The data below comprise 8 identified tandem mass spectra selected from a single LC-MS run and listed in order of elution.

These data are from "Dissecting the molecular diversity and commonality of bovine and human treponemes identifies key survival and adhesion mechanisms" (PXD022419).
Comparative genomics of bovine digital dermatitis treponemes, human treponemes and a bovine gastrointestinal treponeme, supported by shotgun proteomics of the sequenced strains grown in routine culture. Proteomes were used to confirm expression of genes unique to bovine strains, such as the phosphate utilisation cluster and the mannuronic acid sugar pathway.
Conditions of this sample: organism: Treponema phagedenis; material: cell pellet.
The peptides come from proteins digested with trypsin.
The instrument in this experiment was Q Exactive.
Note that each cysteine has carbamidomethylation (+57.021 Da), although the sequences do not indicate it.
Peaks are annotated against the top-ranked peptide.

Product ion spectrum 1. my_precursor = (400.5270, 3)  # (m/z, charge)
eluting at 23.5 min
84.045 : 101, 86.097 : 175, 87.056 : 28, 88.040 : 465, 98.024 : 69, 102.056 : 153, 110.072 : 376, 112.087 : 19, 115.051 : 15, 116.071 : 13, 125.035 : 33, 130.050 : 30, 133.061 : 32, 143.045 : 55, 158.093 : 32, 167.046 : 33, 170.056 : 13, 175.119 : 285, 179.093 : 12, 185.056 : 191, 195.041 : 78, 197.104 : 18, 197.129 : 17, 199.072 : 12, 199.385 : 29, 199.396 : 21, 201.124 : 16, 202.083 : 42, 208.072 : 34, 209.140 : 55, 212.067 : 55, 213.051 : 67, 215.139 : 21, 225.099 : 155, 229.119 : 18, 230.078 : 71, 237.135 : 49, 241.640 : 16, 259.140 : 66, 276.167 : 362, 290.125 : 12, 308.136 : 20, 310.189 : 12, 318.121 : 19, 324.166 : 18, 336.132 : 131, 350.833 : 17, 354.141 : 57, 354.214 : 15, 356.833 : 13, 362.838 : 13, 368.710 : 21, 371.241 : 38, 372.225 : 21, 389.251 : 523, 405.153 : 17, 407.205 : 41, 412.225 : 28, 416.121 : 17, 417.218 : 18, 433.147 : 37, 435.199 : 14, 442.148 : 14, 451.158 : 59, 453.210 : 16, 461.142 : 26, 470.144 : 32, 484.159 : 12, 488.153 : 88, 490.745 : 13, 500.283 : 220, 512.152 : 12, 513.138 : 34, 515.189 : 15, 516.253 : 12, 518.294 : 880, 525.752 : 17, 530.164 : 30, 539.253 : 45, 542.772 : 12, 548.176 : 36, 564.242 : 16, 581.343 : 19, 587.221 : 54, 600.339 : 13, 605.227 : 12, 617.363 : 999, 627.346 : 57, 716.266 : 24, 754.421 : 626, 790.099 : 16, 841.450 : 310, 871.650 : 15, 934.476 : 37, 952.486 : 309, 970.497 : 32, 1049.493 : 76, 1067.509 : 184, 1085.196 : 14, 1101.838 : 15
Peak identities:
ion	m/z
y(1)	175.119
y(2)	276.167
y(3)	389.251
y(4)	518.294
y(5)	617.363
y(6)	754.421
y(7)	841.450
y(8)	970.497
y(9)++	542.772
b(2)	230.078
y(1)-NH3	158.093
y(2)-NH3	259.140
y(3)-H2O	371.241
y(3)-NH3	372.225
y(4)-H2O	500.283
y(5)-NH3	600.339
y(6)-H2O++	368.710
y(7)-H2O++	412.225
y(8)-H2O	952.486
y(9)-NH3	1067.509
b(2)-H2O	212.067
b(2)-NH3	213.051
a(1)	88.040
a(2)	202.083
internal SH-CO	197.104
internal LT-H2O	197.129
internal VE-CO	201.124
internal HV-CO	209.140
internal LT	215.139
internal SH	225.099
internal VE	229.119
internal HV	237.135
internal SHV	324.166
internal ESH-H2O	336.132
internal ESH	354.141
internal ESHV	453.210
imm. E-H2O	84.045
imm. L/I	86.097
imm. N	87.056
imm. E	102.056
imm. H	110.072
imm. R-NH3	112.087
Plausible peptides: {"DNESHVELTR": "99%"}
Measured neutral mass: 1198.559 Da

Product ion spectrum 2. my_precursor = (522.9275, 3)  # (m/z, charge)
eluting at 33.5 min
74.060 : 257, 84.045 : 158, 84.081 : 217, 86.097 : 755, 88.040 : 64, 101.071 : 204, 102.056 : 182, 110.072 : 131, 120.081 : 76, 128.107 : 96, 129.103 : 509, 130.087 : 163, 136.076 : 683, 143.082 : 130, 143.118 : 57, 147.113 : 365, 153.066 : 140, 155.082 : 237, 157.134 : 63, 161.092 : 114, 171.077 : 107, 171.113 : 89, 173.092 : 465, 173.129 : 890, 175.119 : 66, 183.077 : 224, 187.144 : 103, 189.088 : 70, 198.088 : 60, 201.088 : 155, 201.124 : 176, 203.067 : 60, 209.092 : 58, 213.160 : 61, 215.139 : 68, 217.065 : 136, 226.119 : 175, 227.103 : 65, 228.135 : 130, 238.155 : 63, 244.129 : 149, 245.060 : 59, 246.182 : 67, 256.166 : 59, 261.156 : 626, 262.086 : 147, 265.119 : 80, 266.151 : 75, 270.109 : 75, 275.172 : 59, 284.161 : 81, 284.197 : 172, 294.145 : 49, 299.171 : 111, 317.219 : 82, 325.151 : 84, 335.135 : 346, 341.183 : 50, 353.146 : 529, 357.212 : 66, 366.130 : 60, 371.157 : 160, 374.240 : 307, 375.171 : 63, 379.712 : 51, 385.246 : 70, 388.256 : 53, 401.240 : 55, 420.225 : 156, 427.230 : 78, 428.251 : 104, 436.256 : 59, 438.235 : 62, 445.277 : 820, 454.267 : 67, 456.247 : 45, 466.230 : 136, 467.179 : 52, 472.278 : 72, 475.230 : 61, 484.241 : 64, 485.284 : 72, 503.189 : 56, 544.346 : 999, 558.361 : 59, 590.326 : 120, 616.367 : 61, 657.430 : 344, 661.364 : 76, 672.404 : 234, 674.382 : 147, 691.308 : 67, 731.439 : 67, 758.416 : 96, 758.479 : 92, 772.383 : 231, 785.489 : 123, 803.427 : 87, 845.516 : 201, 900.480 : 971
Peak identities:
ion	m/z
y(1)	147.113
y(1)++	74.060
y(5)	674.382
y(6)	803.427
y(7)	900.480
b(2)	201.124
y(1)-H2O	129.103
y(1)-NH3	130.087
a(2)	173.129
internal SDY	366.130
internal SDYT	467.179
imm. E-H2O	84.045
imm. K-NH3	84.081
imm. L/I	86.097
imm. D	88.040
imm. E	102.056
imm. Y	136.076
Plausible peptides: {"TVSDYTPEEIERK": "90%"}
Source protein: Elongation factor G (fusA, A0A0B7GUM4); Measured neutral mass: 1565.761 Da
Probable co-eluting peptide: EASTIVAINK, 2+, precursor 523.30. Ions: b(2) 201.088, y(2) 261.156, y(3) 374.240, y(4) 445.277, y(5) 544.346, y(6) 657.430, y(7) 758.479, y(8) 845.516

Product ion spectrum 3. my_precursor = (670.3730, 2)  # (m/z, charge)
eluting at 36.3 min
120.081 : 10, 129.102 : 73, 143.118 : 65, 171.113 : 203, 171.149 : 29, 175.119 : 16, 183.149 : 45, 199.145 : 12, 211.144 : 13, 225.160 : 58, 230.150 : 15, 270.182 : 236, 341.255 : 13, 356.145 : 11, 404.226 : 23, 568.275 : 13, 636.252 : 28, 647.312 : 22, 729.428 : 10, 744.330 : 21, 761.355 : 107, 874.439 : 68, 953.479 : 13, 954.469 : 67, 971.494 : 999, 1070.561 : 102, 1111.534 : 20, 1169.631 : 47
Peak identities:
ion	m/z
y(1)	175.119
y(3)	404.226
y(5)	647.312
y(6)	761.355
y(7)	874.439
y(8)	971.494
y(9)	1070.561
y(10)	1169.631
b(2)	171.113
b(3)	270.182
y(6)-NH3	744.330
y(8)-H2O	953.479
y(8)-NH3	954.469
a(2)	143.118
internal VV-CO	171.149
internal PL-CO	183.149
internal VV	199.145
internal PL	211.144
internal PLNNE	568.275
Plausible peptides: {"AVVVPLNNEQTR": "99%"}
Source protein: ATPase (FUT82_06440, A0A0B7GUZ4); Measured neutral mass: 1338.731 Da

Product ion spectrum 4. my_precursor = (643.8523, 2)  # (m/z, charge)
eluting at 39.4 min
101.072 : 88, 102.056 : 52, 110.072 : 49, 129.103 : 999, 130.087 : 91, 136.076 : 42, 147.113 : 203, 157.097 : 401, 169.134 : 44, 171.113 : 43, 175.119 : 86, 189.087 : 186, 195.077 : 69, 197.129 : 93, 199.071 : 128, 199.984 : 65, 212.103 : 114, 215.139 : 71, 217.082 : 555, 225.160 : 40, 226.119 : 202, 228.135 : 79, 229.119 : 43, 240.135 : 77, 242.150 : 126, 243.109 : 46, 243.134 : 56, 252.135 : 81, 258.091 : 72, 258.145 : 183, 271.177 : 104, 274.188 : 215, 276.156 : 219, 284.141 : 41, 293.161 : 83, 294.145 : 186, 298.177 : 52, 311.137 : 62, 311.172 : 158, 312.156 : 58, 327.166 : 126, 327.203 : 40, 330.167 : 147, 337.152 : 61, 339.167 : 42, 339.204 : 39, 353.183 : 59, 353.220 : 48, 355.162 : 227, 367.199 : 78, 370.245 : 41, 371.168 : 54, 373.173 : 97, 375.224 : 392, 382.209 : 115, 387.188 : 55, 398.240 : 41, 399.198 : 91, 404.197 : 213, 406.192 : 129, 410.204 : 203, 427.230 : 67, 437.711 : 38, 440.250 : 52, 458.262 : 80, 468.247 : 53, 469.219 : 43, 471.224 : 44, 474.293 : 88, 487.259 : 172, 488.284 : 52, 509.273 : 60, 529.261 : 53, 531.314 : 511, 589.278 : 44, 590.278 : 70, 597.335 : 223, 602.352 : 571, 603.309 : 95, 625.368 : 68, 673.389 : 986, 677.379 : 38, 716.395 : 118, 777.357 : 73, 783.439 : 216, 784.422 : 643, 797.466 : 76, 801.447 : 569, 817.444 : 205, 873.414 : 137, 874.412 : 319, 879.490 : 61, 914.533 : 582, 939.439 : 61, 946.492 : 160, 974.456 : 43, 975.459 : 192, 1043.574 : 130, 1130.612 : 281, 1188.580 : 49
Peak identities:
ion	m/z
y(1)	147.113
y(2)	276.156
y(3)	375.224
y(4)	474.293
y(5)	531.314
y(6)	602.352
y(7)	673.389
y(8)	801.447
y(9)	914.533
y(10)	1043.574
y(11)	1130.612
b(2)	157.097
b(4)	373.173
y(1)-NH3	130.087
y(2)-H2O	258.145
y(8)-H2O	783.439
y(8)-NH3	784.422
b(3)-H2O	226.119
b(4)-H2O	355.162
b(5)-H2O	468.247
a(2)	129.103
internal SE-CO	189.087
internal SE-H2O	199.071
internal EL-CO	215.139
internal SE	217.082
internal AGV	228.135
internal VE	229.119
internal LQ	242.150
internal EL	243.134
internal SEL-H2O	312.156
internal AGVV	327.203
internal SEL	330.167
imm. Q	101.072
imm. E	102.056
Plausible peptides: {"GVSELQAAGVVEK": "99%"}
Source protein: FTR1 family iron permease (FUT82_07540, A0A0B7H0Z9); Measured neutral mass: 1285.690 Da
Probable co-eluting peptide: VGGQETIDVDVR, 2+, precursor 644.33. Ions: y(1) 175.119, y(2) 274.188, b(5) 471.224, y(4) 488.284, y(5) 603.309, y(6) 716.395, y(7) 817.444, y(8) 946.492, y(11) 1188.580

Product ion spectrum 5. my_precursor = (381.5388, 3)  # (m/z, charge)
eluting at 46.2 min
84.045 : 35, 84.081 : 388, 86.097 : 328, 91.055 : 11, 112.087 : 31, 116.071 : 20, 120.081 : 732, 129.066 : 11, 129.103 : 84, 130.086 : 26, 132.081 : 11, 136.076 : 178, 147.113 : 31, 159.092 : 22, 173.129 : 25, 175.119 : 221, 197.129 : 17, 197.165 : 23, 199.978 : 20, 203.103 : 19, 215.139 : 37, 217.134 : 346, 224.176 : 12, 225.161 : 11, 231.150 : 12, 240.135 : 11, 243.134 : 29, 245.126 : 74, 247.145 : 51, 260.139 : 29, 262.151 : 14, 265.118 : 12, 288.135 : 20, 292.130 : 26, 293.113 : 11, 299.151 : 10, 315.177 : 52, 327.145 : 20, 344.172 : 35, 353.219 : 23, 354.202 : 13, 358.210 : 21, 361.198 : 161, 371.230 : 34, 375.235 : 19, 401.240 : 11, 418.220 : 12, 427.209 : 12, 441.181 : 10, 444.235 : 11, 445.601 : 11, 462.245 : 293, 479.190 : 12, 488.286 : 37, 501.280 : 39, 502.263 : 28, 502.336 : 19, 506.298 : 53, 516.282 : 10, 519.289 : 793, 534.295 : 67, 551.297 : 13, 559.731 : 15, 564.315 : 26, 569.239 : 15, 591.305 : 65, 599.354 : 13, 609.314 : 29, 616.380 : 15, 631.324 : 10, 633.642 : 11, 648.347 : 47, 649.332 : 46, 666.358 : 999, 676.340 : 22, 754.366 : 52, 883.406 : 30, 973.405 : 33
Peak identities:
ion	m/z
y(1)	175.119
y(2)	361.198
y(3)	462.245
y(4)	609.314
b(3)	371.230
b(4)	534.295
y(2)-NH3	344.172
y(3)-H2O	444.235
y(4)-H2O	591.305
y(5)-H2O	754.366
y(6)-H2O	883.406
b(2)-H2O	224.176
b(2)-NH3	225.161
b(3)-H2O	353.219
b(3)-NH3	354.202
b(4)-H2O	516.282
a(4)	506.298
imm. E-H2O	84.045
imm. K-NH3	84.081
imm. L/I	86.097
imm. R-NH3	112.087
imm. F	120.081
imm. Y	136.076
imm. W	159.092
Plausible peptides: {"KIEYFTWR": "99%"}
Source protein: 2-aminoethylphosphonate--pyruvate transaminase (FUT82_08635, A0A0B7GPP9); Measured neutral mass: 1141.595 Da

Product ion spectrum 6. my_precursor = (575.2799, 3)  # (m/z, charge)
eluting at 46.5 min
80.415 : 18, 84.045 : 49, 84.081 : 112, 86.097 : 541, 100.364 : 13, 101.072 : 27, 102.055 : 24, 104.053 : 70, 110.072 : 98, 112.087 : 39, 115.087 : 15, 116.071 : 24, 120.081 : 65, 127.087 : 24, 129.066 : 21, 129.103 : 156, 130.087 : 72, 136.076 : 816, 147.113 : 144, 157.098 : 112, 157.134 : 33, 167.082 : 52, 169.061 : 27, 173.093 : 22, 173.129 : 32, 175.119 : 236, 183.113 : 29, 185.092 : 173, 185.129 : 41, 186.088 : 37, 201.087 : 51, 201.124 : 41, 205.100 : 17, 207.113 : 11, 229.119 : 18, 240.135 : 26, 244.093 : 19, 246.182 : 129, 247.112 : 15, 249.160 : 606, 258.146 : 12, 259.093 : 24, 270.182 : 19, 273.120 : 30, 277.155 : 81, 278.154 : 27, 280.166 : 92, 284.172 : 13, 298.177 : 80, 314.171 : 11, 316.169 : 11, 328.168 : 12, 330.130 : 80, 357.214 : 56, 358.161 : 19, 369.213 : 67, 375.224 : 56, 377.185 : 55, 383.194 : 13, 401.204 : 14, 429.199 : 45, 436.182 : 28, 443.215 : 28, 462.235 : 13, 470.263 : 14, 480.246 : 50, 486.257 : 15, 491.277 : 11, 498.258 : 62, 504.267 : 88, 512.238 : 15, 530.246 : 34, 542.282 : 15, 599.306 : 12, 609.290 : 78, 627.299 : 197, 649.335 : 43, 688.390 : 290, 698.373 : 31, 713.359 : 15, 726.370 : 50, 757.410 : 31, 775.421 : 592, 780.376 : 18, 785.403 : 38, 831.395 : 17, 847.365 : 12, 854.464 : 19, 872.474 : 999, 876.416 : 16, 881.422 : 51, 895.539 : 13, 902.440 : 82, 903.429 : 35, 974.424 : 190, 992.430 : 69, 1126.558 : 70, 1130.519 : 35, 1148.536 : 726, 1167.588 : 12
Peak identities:
ion	m/z
y(1)	147.113
y(2)	278.154
y(6)	649.335
y(7)	780.376
y(8)	881.422
b(2)	185.129
b(3)	316.169
y(1)-H2O	129.103
y(1)-NH3	130.087
a(2)	157.134
imm. Q-NH3	84.045
imm. K-NH3	84.081
imm. L/I	86.097
imm. Q	101.072
imm. M	104.053
Plausible peptides: {"IAMAGDGQVTMGNTVMK": "90%"}
Source protein: ATP-dependent protease subunit HslV (hslV, A0A0B7GQE6); Measured neutral mass: 1722.818 Da
Probable co-eluting peptide: YLPSIAEEVK, 2+, precursor 574.81. Ions: y(2) 246.182, b(2) 277.155, y(3) 375.224, y(4) 504.267, y(6) 688.390, y(7) 775.421, y(8) 872.474

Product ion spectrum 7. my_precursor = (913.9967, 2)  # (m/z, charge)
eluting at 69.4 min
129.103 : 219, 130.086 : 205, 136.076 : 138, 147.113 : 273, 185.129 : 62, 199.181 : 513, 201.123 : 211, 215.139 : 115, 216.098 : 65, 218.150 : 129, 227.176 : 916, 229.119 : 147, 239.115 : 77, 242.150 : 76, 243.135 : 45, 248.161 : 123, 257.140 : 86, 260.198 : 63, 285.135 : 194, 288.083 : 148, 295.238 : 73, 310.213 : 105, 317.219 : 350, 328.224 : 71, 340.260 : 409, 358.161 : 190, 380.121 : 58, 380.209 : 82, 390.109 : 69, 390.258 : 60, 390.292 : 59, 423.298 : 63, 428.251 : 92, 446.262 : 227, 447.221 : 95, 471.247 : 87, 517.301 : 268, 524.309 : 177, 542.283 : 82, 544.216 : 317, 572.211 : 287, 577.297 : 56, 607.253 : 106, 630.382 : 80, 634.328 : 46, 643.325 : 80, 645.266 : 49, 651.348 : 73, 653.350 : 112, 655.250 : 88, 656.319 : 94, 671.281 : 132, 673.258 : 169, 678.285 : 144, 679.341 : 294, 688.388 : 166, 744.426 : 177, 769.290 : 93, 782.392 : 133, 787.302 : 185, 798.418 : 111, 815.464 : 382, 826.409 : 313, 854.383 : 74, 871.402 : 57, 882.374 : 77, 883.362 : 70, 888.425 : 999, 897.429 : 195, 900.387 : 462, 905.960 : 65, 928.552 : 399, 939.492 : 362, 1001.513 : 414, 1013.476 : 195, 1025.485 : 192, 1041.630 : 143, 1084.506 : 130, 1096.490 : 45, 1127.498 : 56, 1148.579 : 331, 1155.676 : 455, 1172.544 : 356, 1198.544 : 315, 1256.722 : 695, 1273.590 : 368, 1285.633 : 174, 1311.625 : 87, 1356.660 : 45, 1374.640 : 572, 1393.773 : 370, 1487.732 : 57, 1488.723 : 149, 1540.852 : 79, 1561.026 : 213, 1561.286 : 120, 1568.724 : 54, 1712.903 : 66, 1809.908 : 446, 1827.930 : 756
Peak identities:
ion	m/z
y(1)	147.113
y(2)	248.161
y(4)	524.309
y(5)	653.350
y(6)	782.392
y(7)	897.429
y(8)	1025.485
y(9)	1172.544
y(10)	1273.590
y(11)	1374.640
y(12)	1487.732
b(2)	227.176
b(3)	340.260
y(1)-H2O	129.103
y(1)-NH3	130.086
a(2)	199.181
internal LLT-H2O	310.213
internal LLT	328.224
imm. Y	136.076
Plausible peptides: {"ILLLTTFQDEEYITK": "99%"}
Source protein: Response regulator receiver domain protein (FUT82_15290, A0A0B7GZ95); Measured neutral mass: 1825.979 Da
Probable co-eluting peptide: DGDFHTNLLANLAEGLK, 2+, precursor 914.46. Ions: y(2) 260.198, b(3) 288.083, y(3) 317.219, y(4) 446.262, y(5) 517.301, b(5) 572.211, y(6) 630.382, b(6) 673.258, y(7) 744.426, b(7) 787.302, y(8) 815.464, b(8) 900.387, y(9) 928.552, b(9) 1013.476, y(10) 1041.630, b(10) 1084.506, y(11) 1155.676, b(11) 1198.544, y(12) 1256.722, y(13) 1393.773, y(14) 1540.852, y(16) 1712.903

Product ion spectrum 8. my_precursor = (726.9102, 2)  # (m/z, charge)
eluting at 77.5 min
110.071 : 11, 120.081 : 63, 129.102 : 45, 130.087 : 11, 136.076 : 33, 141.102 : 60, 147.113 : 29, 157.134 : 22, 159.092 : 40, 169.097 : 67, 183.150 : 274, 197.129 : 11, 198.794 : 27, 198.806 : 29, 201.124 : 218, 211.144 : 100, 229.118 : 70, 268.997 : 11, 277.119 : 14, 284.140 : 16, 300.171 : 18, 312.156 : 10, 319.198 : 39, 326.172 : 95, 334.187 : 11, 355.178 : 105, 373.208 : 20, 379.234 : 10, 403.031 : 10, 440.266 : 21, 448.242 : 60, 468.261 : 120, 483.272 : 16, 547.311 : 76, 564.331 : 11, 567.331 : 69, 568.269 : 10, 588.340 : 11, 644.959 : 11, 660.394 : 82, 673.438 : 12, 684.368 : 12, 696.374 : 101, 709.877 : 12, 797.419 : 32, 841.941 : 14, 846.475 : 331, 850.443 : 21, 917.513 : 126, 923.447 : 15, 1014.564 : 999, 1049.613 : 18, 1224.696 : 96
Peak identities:
ion	m/z
y(1)	147.113
y(3)	319.198
y(4)	448.242
y(5)	547.311
y(6)	660.394
y(7)	846.475
y(8)	917.513
y(9)	1014.564
y(10)++	564.331
y(11)	1224.696
b(2)	229.118
b(3)	326.172
y(1)-H2O	129.102
y(1)-NH3	130.087
a(2)	201.124
internal PA-CO	141.102
internal PA	169.097
internal IP-CO	183.150
internal IP	211.144
internal WL	300.171
internal PAW	355.178
internal PLPA	379.234
internal LPAW	468.261
internal PAWLV	567.331
internal PAWLVE	696.374
imm. W	159.092
Plausible peptides: {"DIPLPAWLVETAK": "99%"}
Source protein: 4-hydroxy-3-methylbut-2-enyl diphosphate reductase (ispH, A0A0B7GXB0); Measured neutral mass: 1451.806 Da